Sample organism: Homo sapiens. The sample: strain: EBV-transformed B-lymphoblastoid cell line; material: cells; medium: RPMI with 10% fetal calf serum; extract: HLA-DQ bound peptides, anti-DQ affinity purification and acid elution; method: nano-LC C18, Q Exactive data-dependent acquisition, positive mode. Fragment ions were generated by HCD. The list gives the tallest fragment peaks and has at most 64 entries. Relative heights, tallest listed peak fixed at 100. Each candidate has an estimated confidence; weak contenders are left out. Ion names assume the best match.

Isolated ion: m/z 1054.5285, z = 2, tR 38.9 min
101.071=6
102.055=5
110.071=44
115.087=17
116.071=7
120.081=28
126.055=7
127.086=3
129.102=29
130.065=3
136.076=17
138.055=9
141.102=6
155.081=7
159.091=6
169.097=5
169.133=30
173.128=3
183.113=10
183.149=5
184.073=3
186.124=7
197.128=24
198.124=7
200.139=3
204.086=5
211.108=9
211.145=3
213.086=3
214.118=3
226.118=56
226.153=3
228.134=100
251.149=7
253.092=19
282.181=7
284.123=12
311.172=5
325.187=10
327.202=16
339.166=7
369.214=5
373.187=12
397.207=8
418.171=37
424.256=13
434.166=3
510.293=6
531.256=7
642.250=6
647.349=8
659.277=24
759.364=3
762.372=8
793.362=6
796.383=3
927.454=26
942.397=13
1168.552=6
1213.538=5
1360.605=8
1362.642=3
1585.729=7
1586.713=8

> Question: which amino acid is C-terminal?
Phenylalanine, written F.

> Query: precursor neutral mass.
(m/z − 1.00728) × 2 = 2107.042 Da.

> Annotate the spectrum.
mz,ion
101.07,Imm-Q
110.07,Imm-H
120.08,Imm-F
200.14,a2
211.11,b2-NH3
228.13,b2
284.12,int. DPA
311.17,int. NVP
325.19,int. VPQ
327.20,b3
373.19,int. PQF
397.21,int. PADI
418.17,y3
424.26,b4
510.29,int. PADII
531.26,y4
647.35,int. PADIIH
759.36,y6
793.36,y15++
927.45,y8
1213.54,y12
1360.61,y13
1585.73,y15

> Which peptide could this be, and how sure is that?
INVPVPQFGGGDPADIIHDF
Chance of being right: 99%